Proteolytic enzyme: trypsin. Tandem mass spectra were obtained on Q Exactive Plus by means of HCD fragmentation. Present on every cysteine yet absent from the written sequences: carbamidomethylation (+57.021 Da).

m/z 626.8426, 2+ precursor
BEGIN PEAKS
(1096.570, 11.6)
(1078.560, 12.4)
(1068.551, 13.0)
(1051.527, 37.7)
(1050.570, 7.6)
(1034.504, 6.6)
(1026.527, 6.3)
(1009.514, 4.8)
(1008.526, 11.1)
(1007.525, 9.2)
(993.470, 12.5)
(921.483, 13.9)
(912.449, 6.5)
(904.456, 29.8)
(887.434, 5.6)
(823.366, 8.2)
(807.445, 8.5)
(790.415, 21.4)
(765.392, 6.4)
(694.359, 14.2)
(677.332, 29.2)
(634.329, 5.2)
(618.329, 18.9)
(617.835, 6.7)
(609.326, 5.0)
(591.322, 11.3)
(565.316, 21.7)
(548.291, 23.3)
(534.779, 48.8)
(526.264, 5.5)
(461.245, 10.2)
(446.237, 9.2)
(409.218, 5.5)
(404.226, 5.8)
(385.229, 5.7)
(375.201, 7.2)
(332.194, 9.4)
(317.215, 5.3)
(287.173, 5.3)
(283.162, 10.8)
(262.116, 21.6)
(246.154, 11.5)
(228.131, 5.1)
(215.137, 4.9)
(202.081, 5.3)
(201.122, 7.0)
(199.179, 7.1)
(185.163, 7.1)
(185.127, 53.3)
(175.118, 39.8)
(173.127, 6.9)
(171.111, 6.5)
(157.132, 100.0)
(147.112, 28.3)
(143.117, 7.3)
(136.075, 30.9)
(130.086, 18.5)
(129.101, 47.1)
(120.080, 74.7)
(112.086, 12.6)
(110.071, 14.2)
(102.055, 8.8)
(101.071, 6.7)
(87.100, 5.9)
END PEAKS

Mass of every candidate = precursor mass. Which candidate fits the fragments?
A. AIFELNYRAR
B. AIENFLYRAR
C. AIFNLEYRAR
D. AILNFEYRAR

(C)
Ion matches (b and y): 12 for A, 9 for B, 16 for C and 10 for D.

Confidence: 99%
Annotated peaks: 157.132 [a2], 120.080 [F immonium], 185.127 [b2], 534.779 [y8^2], 175.118 [y1], 1051.527 [y8-17], 136.075 [Y immonium], 904.456 [y7-17], 677.332 [y5-17], 548.291 [y4-17], 565.316 [y4], 262.116 [internal FN], 790.415 [y6-17], 618.329 [prec-17^2], 694.359 [y5], 921.483 [y7], 1068.551 [y8], 112.086 [R-17 immonium], 1078.560 [b9], 246.154 [y2], 591.322 [y9^2], 1008.526 [b8 isotope], 461.245 [y7^2], 332.194 [b3], 1007.525 [b8], 446.237 [b4], 102.055 [E immonium], 807.445 [y6], 1050.570 [a9], 375.201 [internal IFN], 617.835 [prec-18^2], 404.226 [y6^2], 385.229 [y3-17], 526.264 [y8-17^2], 228.131 [internal NL]